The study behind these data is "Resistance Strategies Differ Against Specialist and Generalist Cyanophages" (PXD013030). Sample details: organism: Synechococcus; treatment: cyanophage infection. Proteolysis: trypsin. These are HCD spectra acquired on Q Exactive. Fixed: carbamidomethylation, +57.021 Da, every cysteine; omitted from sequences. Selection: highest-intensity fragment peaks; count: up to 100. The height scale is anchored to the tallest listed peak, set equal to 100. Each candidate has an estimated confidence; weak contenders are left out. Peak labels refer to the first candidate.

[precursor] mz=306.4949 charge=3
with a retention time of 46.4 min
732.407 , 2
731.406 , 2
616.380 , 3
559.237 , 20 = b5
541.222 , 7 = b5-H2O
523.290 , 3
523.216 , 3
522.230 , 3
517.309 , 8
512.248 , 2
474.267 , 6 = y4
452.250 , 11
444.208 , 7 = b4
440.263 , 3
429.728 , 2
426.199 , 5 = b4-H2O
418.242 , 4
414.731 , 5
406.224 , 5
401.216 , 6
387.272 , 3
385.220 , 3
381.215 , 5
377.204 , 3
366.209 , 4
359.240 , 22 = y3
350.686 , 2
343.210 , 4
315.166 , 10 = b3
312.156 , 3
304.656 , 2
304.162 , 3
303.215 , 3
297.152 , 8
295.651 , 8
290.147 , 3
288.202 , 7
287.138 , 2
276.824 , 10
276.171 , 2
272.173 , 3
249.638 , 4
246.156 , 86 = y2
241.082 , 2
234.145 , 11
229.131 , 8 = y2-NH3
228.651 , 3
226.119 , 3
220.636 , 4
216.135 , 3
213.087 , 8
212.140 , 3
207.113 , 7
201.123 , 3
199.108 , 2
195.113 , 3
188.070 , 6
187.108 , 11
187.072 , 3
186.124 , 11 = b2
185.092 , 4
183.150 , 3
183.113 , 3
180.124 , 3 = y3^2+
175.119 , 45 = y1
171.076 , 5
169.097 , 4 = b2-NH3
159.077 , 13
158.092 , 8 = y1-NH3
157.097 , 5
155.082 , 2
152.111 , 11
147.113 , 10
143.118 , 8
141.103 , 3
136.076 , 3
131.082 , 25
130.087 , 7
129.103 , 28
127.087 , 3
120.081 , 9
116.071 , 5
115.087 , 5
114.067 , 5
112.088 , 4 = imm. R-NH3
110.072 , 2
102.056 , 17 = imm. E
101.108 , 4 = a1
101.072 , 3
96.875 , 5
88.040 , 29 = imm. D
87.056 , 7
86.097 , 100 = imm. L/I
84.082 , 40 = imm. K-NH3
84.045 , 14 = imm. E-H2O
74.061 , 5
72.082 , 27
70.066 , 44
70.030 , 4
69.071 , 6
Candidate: KGEEDLAR
Certainty: near certain
PTMs: none; Precursor error: +1.6 ppm; Share of listed intensity explained: 49%; Backbone bonds with an ion: 6 of 7; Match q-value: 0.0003; Precursor neutral mass: 916.463 Da; Order not shown by the fragments: K1-G2